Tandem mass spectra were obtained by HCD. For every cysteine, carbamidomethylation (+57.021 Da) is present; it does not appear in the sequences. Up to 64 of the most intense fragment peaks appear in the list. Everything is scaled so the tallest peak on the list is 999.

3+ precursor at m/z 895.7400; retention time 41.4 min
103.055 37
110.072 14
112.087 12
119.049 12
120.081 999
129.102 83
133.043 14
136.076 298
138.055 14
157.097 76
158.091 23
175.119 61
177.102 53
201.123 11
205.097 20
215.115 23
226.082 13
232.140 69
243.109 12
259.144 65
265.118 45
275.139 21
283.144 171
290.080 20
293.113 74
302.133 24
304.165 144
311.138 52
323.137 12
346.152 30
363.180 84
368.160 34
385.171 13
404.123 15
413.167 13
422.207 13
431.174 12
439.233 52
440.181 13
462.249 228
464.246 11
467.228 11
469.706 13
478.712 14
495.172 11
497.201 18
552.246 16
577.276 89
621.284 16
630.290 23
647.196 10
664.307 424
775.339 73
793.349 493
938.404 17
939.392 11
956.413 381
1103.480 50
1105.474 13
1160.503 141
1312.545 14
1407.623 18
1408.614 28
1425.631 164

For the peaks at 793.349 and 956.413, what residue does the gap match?
With a residue mass of 163.063, tyrosine (Y) matches the gap of 163.064.

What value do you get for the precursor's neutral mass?
2684.198 Da, the result of (m/z minus 1.00728) times 3.

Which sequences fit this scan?
QQYEMHGPEGLRVGFYESDVMGR
Probability correct: 99%

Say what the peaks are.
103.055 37 unknown
110.072 14 immonium H
112.087 12 immonium R-NH3
119.049 12 unknown
120.081 999 immonium F
129.102 83 internal VG-CO
133.043 14 unknown
136.076 298 immonium Y
138.055 14 unknown
157.097 76 internal VG
158.091 23 y1-NH3
175.119 61 y1
177.102 53 internal GF-CO
201.123 11 unknown
205.097 20 internal GF
215.115 23 y2-NH3
226.082 13 unknown
232.140 69 y2
243.109 12 unknown
259.144 65 unknown
265.118 45 internal YE-CO
275.139 21 unknown
283.144 171 internal FY-CO
290.080 20 unknown
293.113 74 internal YE
302.133 24 internal SDV
304.165 144 internal VGF
311.138 52 internal FY
323.137 12 unknown
346.152 30 y3-NH3
363.180 84 y3
368.160 34 internal GFY
385.171 13 unknown
404.123 15 unknown
413.167 13 unknown
422.207 13 unknown
431.174 12 internal ESDV
439.233 52 unknown
440.181 13 internal FYE
462.249 228 y4
464.246 11 unknown
467.228 11 internal VGFY
469.706 13 y8-H2O++
478.712 14 y8++
495.172 11 internal YESD
497.201 18 internal GFYE
552.246 16 y9++
577.276 89 y5
621.284 16 y11-H2O++
630.290 23 y11++
647.196 10 unknown
664.307 424 y6
775.339 73 y7-H2O
793.349 493 y7
938.404 17 y8-H2O
939.392 11 y8-NH3
956.413 381 y8
1103.480 50 y9
1105.474 13 unknown
1160.503 141 y10
1312.545 14 unknown
1407.623 18 unknown
1408.614 28 unknown
1425.631 164 unknown

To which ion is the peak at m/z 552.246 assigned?
m/z 552.246 is identified as y9++, representing the last 9 residues (FYESDVMGR), charge 2+.

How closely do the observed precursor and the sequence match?
With a calculated m/z of 895.7443, the error comes to -4.8 ppm.

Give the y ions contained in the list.
y1, y2, y3, y4, y5, y6, y7, y8, y9, y10 and y11.

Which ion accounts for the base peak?
The ion observed at m/z 120.081 is immonium F. It represents the immonium ion of phenylalanine.